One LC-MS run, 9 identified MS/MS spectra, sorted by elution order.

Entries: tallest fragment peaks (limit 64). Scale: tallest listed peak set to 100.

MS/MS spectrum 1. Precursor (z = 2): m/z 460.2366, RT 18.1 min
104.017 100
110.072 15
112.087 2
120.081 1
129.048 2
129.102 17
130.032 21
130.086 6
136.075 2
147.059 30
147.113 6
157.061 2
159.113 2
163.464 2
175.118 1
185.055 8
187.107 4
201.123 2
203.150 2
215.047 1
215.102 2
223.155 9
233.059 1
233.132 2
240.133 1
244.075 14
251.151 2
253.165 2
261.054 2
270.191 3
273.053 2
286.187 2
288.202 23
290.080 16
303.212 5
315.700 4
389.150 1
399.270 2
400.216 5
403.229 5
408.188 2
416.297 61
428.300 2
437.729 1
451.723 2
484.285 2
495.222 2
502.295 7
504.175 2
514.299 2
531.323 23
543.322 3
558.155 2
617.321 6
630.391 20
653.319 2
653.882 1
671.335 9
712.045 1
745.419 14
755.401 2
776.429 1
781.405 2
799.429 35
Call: C[+71.0371]DVDIRK
Estimated probability: 90%
Precursor neutral mass: 918.459 Da
Peak identities: 112.09: immonium R-17 | 129.10: y1-18 | 130.09: y1-17 | 147.06: a1 | 147.11: y1 | 286.19: y2-17 | 290.08: b2 | 303.21: y2 | 315.70: y5^2 | 389.15: b3 | 399.27: y3-17 | 416.30: y3 | 451.72: parent-17^2 | 484.29: internal-VDIR | 504.18: b4 | 514.30: y4-17 | 531.32: y4 | 630.39: y5 | 745.42: y6

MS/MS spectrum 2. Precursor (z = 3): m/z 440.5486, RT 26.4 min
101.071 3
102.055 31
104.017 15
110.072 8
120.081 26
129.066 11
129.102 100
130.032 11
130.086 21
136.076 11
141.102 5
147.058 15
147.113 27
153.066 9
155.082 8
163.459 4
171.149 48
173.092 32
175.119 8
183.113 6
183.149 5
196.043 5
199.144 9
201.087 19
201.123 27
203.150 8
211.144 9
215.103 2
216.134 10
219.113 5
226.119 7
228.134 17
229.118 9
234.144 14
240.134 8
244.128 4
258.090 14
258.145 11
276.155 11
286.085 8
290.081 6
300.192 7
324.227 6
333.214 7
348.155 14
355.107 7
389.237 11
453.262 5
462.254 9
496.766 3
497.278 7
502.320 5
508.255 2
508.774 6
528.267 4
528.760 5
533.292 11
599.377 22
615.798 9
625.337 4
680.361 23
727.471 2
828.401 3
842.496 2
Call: EC[+71.0371]C[+71.0371]DKPLLEK
Estimated probability: 90%
Precursor neutral mass: 1318.624 Da
Peak identities: 102.06: a1 | 129.10: y1-18 | 130.09: y1-17 | 147.11: y1 | 258.15: y2-18 | 276.16: y2 | 286.09: b2-18 | 300.19: y5^2 | 324.23: internal-PLL | 389.24: y3 | 502.32: y4 | 508.77: y8^2 | 599.38: y5 | 727.47: y6 | 842.50: y7

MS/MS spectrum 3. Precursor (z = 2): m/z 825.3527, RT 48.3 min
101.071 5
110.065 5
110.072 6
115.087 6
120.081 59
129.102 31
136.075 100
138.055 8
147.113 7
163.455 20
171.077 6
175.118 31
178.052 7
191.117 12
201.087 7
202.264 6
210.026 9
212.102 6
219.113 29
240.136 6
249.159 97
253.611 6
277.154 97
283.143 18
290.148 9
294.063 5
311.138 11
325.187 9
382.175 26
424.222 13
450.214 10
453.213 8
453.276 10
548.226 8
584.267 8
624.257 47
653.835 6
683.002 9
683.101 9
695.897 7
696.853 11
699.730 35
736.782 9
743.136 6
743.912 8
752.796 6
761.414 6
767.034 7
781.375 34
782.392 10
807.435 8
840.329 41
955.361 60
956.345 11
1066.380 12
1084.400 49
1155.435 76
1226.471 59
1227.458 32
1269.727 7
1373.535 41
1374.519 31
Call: IYFAAEDTDC[+71.0371]C[+71.0371]TR
Estimated probability: 90%
Precursor neutral mass: 1648.691 Da
Peak identities: 120.08: immonium F | 136.08: immonium Y | 175.12: y1 | 191.12: internal-FA-28 | 201.09: internal-AE | 219.11: internal-FA | 249.16: a2 | 277.15: b2 | 283.14: internal-YF-28 | 290.15: internal-FAA | 311.14: internal-YF | 382.18: internal-YFA | 424.22: b3 | 450.21: y3 | 453.21: internal-YFAA | 624.26: y4 | 840.33: y6 | 955.36: y7 | 1066.38: y8-18 | 1084.40: y8 | 1155.44: y9 | 1226.47: y10 | 1373.54: y11 | 1374.52: b11

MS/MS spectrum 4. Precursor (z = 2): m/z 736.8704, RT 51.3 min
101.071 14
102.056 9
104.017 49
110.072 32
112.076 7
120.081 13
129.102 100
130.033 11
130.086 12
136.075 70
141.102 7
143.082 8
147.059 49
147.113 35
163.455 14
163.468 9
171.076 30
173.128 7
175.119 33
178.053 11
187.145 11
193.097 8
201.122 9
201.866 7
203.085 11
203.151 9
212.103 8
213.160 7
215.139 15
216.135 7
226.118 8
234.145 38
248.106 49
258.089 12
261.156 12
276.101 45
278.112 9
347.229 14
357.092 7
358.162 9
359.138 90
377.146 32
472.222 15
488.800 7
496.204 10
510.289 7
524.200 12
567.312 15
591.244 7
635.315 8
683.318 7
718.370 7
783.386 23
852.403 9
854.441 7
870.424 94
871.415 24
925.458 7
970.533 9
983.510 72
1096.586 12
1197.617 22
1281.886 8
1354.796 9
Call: C[+71.0371]TTLISSEGYISK
Estimated probability: 90%
Precursor neutral mass: 1471.726 Da
Peak identities: 102.06: immonium E | 129.10: y1-18 | 130.09: y1-17 | 136.08: immonium Y | 147.06: a1 | 147.11: y1 | 173.13: internal-IS-28 | 187.15: internal-TL-28 | 201.12: internal-IS | 215.14: internal-TL | 216.14: y2-18 | 234.15: y2 | 248.11: a2 | 258.09: b2-18 | 276.10: b2 | 347.23: y3 | 359.14: b3-18 | 377.15: b3 | 472.22: b4-18 | 510.29: y4 | 567.31: y5 | 783.39: y7 | 852.40: y8-18 | 870.42: y8 | 983.51: y9 | 1096.59: y10 | 1197.62: y11

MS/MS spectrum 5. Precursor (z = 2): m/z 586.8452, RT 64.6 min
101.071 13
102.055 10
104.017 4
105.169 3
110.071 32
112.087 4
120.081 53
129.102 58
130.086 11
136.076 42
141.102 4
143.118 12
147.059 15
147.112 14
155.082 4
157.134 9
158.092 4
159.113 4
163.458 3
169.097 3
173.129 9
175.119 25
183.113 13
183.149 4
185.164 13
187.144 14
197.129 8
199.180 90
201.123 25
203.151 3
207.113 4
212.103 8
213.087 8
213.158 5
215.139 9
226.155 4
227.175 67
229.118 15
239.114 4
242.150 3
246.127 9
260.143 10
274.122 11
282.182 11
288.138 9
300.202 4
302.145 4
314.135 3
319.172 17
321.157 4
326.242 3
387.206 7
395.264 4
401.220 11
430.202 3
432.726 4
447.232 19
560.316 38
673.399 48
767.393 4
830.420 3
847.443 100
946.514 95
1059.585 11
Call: ILVC[+71.0371]LLQGSR
Estimated probability: 90%
Precursor neutral mass: 1171.676 Da
Peak identities: 101.07: immonium Q | 112.09: immonium R-17 | 158.09: y1-17 | 175.12: y1 | 185.16: internal-LV-28 | 199.18: a2 | 213.16: internal-LV | 227.18: b2 | 242.15: internal-LQ | 246.13: internal-VC[+71.0371]-28 | 260.14: internal-C[+71.0371]L-28 | 274.12: internal-VC[+71.0371] | 288.14: internal-C[+71.0371]L | 302.15: y3-17 | 319.17: y3 | 326.24: b3 | 387.21: internal-LVC[+71.0371] | 401.22: internal-C[+71.0371]LL | 430.20: y4-17 | 447.23: y4 | 560.32: y5 | 673.40: y6 | 830.42: y7-17 | 847.44: y7 | 946.51: y8

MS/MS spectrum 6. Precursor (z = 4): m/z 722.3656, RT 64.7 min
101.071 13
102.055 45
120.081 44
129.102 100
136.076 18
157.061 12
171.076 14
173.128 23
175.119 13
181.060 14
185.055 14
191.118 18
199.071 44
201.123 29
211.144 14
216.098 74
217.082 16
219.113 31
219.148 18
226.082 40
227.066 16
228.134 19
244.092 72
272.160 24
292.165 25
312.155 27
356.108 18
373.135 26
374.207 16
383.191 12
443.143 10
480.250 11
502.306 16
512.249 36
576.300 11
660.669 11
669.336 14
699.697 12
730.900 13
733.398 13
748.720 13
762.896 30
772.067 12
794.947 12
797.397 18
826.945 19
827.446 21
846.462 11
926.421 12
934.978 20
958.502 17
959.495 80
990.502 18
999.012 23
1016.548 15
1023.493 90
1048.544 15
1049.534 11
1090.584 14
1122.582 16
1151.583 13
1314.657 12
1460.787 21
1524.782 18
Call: NEESLAFVQTDKPIYKPEQTVM[+15.9949]FR
Estimated probability: 99%
Precursor neutral mass: 2885.433 Da; Residues whose order the peaks leave open: N1-E2, S4-L5, A6-F7, T10-D11, P13-I14, P17-E18, T20-F23
Peak identities: 101.07: immonium Q | 102.06: immonium E | 120.08: immonium F | 136.08: immonium Y | 173.13: internal-SL-28 | 175.12: y1 | 191.12: internal-AF-28 | 199.07: internal-ES-18 | 201.12: internal-SL | 211.14: internal-PI | 216.10: a2 | 217.08: internal-ES | 219.11: internal-AF | 226.08: b2-18 | 227.07: b2-17 | 228.13: internal-VQ | 244.09: b2 | 272.16: internal-SLA | 292.17: internal-YK | 356.11: b3-17 | 373.14: b3 | 374.21: internal-PIY | 443.14: b4-17 | 480.25: y8-64^2 | 502.31: internal-KPIY | 512.25: y8^2 | 576.30: y9^2 | 669.34: y5 | 730.90: y12-64^2 | 733.40: y6-64 | 762.90: y12^2 | 772.07: y19^3 | 794.95: y13-64^2 | 797.40: y6 | 826.95: y13^2 | 827.45: y13^2 iso1 | 934.98: y15^2 | 959.50: y8-64 | 990.50: y16-17^2 | 999.01: y16^2 | 1016.55: y17-64^2 | 1023.49: y8 | 1048.54: y17^2 | 1151.58: y9 | 1314.66: y10 | 1460.79: y12-64 | 1524.78: y12

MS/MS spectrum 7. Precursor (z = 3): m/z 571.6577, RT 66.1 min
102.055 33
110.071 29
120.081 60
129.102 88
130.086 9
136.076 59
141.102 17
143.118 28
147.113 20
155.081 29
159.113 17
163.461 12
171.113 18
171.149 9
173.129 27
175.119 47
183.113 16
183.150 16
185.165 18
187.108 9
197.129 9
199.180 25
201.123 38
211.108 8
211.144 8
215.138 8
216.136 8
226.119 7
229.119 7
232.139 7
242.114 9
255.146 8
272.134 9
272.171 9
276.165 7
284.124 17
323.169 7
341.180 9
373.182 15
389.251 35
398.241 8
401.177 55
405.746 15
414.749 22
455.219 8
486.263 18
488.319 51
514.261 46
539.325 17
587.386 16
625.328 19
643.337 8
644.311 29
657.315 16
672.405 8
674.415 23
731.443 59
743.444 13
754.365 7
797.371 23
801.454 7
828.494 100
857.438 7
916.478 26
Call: IGTSGGIGLEPGSVVITR
Estimated probability: 99%
Precursor neutral mass: 1711.951 Da; Residues whose order the peaks leave open: I1-G2, T3-G8, L9-E10
Peak identities: 102.06: immonium E | 143.12: a2 | 171.11: b2 | 175.12: y1 | 242.11: internal-PGS | 276.17: y2 | 284.12: internal-EPG | 341.18: b4-18 | 389.25: y3 | 405.75: y8-18^2 | 414.75: y8^2 | 455.22: b6-18 | 488.32: y4 | 587.39: y5 | 625.33: b8-18 | 643.34: b8 | 674.42: y6 | 731.44: y7 | 828.49: y8

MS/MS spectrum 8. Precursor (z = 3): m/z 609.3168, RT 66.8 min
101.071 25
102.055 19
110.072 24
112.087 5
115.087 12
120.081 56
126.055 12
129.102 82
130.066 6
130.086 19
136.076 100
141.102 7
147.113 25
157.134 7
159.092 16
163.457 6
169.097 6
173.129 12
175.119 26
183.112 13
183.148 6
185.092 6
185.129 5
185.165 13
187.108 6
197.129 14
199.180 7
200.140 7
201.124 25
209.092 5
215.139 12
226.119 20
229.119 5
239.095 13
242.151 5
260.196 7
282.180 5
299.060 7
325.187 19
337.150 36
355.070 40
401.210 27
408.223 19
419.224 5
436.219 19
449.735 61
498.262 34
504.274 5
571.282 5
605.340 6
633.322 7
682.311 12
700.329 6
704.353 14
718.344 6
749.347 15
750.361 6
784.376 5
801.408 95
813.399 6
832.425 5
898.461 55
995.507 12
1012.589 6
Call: EPQVYTLPPPAEELSR
Estimated probability: 99%
Precursor neutral mass: 1824.929 Da; Residues whose order the peaks leave open: E1-T6, E13-S15
Peak identities: 101.07: immonium Q | 102.06: a1 | 112.09: immonium R-17 | 136.08: immonium Y | 141.10: internal-PA-28 | 169.10: internal-PA | 173.13: internal-LS-28 | 175.12: y1 | 183.11: internal-LS-18 | 197.13: internal-TL-18 | 201.12: internal-LS | 209.09: b2-18 | 215.14: internal-TL | 226.12: internal-PQ | 325.19: internal-PQV | 337.15: b3-18 | 401.21: y7^2 | 436.22: b4-18 | 449.74: y8^2 | 498.26: y9^2 | 504.27: y4 | 633.32: y5 | 700.33: b6-18 | 704.35: y6 | 718.34: b6 | 784.38: y7-17 | 801.41: y7 | 813.40: b7-18 | 898.46: y8 | 995.51: y9

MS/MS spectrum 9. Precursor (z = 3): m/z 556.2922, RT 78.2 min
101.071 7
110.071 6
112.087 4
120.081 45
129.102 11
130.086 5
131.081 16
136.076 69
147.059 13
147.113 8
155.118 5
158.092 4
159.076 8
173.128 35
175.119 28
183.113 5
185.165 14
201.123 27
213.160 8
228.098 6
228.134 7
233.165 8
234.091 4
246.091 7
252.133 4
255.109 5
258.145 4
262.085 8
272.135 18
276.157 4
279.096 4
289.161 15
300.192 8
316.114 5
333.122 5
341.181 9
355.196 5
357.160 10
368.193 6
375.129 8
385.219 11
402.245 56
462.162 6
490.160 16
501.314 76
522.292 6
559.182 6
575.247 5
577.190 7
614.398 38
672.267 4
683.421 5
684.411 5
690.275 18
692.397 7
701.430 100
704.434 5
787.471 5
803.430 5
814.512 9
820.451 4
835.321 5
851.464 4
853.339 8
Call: LSC[+71.0371]AEDYLSLVLNR
Estimated probability: 90%
Precursor neutral mass: 1665.855 Da
Peak identities: 112.09: immonium R-17 | 136.08: immonium Y | 158.09: y1-17 | 173.13: a2 | 175.12: y1 | 183.11: b2-18 | 185.17: internal-LV-28 | 201.12: b2 | 213.16: internal-LV | 228.13: internal-LN | 234.09: internal-SC[+71.0371]-28 | 246.09: internal-C[+71.0371]A | 262.09: internal-SC[+71.0371] | 272.14: y2-17 | 279.10: internal-DY | 289.16: y2 | 300.19: internal-SLV | 316.11: internal-AED | 333.12: internal-SC[+71.0371]A | 357.16: b3-18 | 385.22: y3-17 | 402.25: y3 | 462.16: internal-SC[+71.0371]AE | 490.16: internal-C[+71.0371]AED | 501.31: y4 | 575.25: b5 | 614.40: y5 | 672.27: b6-18 | 683.42: y6-18 | 690.28: b6 | 701.43: y6 | 814.51: y7 | 835.32: b7-18 | 853.34: b7

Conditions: Sample source (organism): Sus scrofa domesticus. The sample: strain: primary endometrial cells; material: extracellular vesicles from cell culture medium; medium: DMEM without fetal bovine serum. The digestion used trypsin. Measured on Q Exactive.